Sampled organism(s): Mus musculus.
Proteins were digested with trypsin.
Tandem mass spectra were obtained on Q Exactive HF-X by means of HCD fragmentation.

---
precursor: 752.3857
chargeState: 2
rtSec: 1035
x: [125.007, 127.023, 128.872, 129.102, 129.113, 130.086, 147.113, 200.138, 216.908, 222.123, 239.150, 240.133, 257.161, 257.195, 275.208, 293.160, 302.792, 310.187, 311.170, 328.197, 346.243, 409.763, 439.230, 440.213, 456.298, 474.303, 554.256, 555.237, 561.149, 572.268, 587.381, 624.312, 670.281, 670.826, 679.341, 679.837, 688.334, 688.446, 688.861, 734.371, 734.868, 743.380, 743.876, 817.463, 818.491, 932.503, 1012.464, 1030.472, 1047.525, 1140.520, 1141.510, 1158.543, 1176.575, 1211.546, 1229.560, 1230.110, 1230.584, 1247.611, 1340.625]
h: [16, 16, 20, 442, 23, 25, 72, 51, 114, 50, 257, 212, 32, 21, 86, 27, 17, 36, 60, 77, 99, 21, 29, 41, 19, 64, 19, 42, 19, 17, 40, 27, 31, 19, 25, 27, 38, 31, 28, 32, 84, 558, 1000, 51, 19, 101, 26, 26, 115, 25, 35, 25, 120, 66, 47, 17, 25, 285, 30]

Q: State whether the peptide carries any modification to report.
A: Modifications to report: none.

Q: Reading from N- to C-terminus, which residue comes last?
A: It is lysine (K).

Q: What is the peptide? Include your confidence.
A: {"QKAEDDETLQAKK": 0.99}

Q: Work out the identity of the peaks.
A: [(147.113, "y(1)"), (275.208, "y(2)"), (346.243, "y(3)"), (474.303, "y(4)"), (587.381, "y(5)"), (688.446, "y(6)"), (817.463, "y(7)"), (932.503, "y(8)"), (1047.525, "y(9)"), (1176.575, "y(10)"), (1247.611, "y(11)"), (624.312, "y(11)^2"), (257.161, "b(2)"), (328.197, "b(3)"), (572.268, "b(5)"), (1030.472, "b(9)"), (1158.543, "b(10)"), (1229.560, "b(11)"), (679.341, "b(12)^2"), (129.102, "y(1)-H2O"), (130.086, "y(1)-NH3"), (257.195, "y(2)-H2O"), (1230.584, "y(11)-NH3"), (679.837, "y(12)-NH3^2"), (239.150, "b(2)-H2O"), (240.133, "b(2)-NH3"), (310.187, "b(3)-H2O"), (311.170, "b(3)-NH3"), (439.230, "b(4)-H2O"), (440.213, "b(4)-NH3"), (554.256, "b(5)-H2O"), (555.237, "b(5)-NH3"), (670.281, "b(6)-NH3"), (1012.464, "b(9)-H2O"), (1140.520, "b(10)-H2O"), (1141.510, "b(10)-NH3"), (1211.546, "b(11)-H2O"), (1340.625, "b(12)-NH3"), (670.826, "b(12)-NH3^2"), (743.380, "precursor-H2O^2"), (743.876, "precursor-NH3^2"), (200.138, "int. KA")]

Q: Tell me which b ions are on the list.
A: b2, b3, b5, b9, b10, b11 and b12.

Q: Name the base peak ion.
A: m/z 743.876, ion precursor-NH3^2, the whole peptide after loss of ammonia.